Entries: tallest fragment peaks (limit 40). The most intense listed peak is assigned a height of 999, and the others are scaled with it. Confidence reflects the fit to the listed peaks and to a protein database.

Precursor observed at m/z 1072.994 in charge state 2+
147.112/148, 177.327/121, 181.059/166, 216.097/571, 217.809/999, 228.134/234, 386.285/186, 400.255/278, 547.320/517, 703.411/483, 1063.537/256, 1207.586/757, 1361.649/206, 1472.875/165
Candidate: TNLDEFAM[Oxidation]GSGSTDGVFGPVK (90%)
Molecular formula: C92H141N23O34S
Matched intensity: 64%
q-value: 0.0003
Precursor neutral mass: 2143.973 Da
Stretches of unproven order: T1-N2, L3-M8, G9-S10, G11-D14, G15-V16, G18-V20
Marked peaks: {"147.112": "y1", "216.097": "b2", "228.134": "NL internal", "400.255": "y4", "547.320": "y5", "703.411": "y7", "1063.537": "y11", "1207.586": "y13"}

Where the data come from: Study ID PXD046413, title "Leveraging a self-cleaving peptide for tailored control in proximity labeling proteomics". Organism of origin: Homo sapiens. Sample details: material: cells; extract: streptavidin pull-down of biotinylated proteins. Protease for the digest: trypsin. The mass spectrometer used for acquisition was Q Exactive HF. The software merged each recognised isotope cluster into one peak at charge 1.